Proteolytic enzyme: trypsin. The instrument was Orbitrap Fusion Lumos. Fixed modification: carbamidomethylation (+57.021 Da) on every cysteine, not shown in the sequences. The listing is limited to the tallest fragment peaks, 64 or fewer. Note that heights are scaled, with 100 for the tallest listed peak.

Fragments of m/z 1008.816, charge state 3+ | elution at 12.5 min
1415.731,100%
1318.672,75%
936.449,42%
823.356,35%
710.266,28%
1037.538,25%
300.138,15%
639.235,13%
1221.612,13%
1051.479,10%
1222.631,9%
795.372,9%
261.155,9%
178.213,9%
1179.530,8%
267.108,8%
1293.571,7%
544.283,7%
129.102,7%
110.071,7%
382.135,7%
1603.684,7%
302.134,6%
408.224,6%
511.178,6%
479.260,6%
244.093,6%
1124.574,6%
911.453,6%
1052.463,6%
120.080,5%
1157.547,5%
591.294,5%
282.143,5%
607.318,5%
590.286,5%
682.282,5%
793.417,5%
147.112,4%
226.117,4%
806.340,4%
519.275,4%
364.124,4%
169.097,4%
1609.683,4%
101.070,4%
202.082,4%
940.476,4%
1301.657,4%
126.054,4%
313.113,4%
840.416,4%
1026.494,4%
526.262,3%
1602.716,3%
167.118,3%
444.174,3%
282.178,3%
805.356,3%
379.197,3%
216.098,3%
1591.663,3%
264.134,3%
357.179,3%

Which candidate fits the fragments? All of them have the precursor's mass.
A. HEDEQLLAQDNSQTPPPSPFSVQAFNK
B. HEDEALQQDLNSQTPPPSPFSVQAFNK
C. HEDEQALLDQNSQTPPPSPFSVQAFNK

Candidate C.

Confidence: firm
Peak identities: 1415.731 (y13) | 1318.672 (y12) | 936.449 (b8) | 823.356 (b7) | 710.266 (b6) | 1037.538 (y9) | 639.235 (b5) | 1221.612 (y11) | 1051.479 (b9) | 261.155 (y2) | 1179.530 (b10) | 267.108 (b2) | 1293.571 (b11) | 129.102 (y1-H2O) | 110.071 (immonium H) | 382.135 (b3) | 408.224 (y3) | 511.178 (b4) | 479.260 (y4) | 244.093 (DQ internal) | 1124.574 (y10) | 120.080 (immonium F) | 282.143 (PPS internal) | 607.318 (y5) | 590.286 (y5-NH3) | 682.282 (b12-NH3 2+) | 793.417 (y7) | 147.112 (y1) | 806.340 (b7-NH3) | 519.275 (y9 2+) | 364.124 (b3-H2O) | 1609.683 (b14) | 101.070 (immonium Q) | 202.082 (NS internal) | 940.476 (y8) | 1301.657 (y12-NH3) | 526.262 (PPSPF internal) | 444.174 (DEQA internal) | 805.356 (b14 2+) | 379.197 (PPPS internal) | 216.098 (SQ internal) | 264.134 (PPS-H2O internal) | 357.179 (LDQ internal)